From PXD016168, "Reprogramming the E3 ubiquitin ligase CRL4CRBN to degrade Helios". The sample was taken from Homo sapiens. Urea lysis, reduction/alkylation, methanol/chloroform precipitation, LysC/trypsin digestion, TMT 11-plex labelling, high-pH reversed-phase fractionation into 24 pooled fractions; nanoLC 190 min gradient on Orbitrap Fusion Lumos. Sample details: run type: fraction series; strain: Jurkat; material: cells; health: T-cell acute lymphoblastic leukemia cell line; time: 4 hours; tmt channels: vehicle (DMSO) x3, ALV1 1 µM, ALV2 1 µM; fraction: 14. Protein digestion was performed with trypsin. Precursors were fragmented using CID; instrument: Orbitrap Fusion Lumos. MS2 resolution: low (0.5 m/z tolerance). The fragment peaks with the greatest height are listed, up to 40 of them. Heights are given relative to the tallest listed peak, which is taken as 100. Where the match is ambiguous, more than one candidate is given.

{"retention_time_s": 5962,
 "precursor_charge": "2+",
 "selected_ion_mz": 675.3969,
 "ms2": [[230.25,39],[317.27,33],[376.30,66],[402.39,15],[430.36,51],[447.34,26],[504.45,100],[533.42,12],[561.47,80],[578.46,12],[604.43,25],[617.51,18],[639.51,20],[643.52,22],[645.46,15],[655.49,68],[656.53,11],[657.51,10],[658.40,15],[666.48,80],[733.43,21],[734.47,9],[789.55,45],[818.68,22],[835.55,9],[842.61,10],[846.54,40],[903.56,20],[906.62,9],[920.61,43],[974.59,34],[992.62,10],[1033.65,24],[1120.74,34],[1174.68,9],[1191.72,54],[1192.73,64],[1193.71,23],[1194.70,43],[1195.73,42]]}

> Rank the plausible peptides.
- [TMT6plex]-SLMDGLGAK[TMT6plex] | very high, 99%

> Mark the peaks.
y1 +K[TMT6plex]	376.30
y2 +A	447.34
y3 +G	504.45
y4 +L	617.51
y6 +DG	789.55
y7 +M	920.61
y8 +L	1033.65
b1 +[TMT6plex]-S	317.27
b2 +L	430.36
b3 +M	561.47
b5 +DG	733.43
b6 +L	846.54
b7 +G	903.56
b8 +A	974.59
b4-H2O	658.40
a2	402.39
a3	533.42
p-H2O²⁺	666.48
b5 isotope	734.47

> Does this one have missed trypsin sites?
No missed sites.

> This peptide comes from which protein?
Protocadherin Fat 1 (FAT1, Q14517), residues 629 to 637.

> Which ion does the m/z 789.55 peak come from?
The peak at m/z 789.55 is y6: the last 6 residues (DGLGAK), charge 1+.